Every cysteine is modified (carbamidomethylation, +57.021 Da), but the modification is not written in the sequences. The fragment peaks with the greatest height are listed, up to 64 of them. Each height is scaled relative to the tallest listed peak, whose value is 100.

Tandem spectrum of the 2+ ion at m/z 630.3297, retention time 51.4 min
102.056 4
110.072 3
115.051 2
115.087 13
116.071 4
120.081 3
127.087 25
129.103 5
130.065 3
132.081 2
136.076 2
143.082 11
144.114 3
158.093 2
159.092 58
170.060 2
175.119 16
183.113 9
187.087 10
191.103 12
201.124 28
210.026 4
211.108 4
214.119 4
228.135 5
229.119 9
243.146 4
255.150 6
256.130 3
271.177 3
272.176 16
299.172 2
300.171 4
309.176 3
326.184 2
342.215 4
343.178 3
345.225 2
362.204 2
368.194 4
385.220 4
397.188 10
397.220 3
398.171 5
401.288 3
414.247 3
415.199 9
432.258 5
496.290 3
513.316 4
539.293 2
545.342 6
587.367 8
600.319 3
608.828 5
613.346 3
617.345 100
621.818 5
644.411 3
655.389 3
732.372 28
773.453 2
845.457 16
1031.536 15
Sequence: EVWIDPMTLR
Chance of being right: 0.99
Also possible: n/a
Modified residues: none | Share of listed intensity explained: 58% | Backbone bonds with an ion: 5 of 9 | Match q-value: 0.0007
Fragment annotation: 102.056 = a1 | 158.093 = y1-NH3 | 159.092 = Imm-W | 175.119 = y1 | 201.124 = a2 | 211.108 = b2-H2O | 229.119 = b2 | 271.177 = y2-NH3 | 300.171 = y5-H2O++ | 309.176 = y5++ | 397.188 = b3-H2O | 415.199 = b3 | 600.319 = y5-NH3 | 617.345 = y5 | 621.818 = prec-NH3++ | 732.372 = y6 | 845.457 = y7 | 1031.536 = y8

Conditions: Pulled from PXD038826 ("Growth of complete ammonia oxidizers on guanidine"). In terms of species, the sample is from Candidatus Nitrospira inopinata. Enzymatic digestion was performed using trypsin. Precursors were fragmented using HCD; instrument: Q Exactive HF.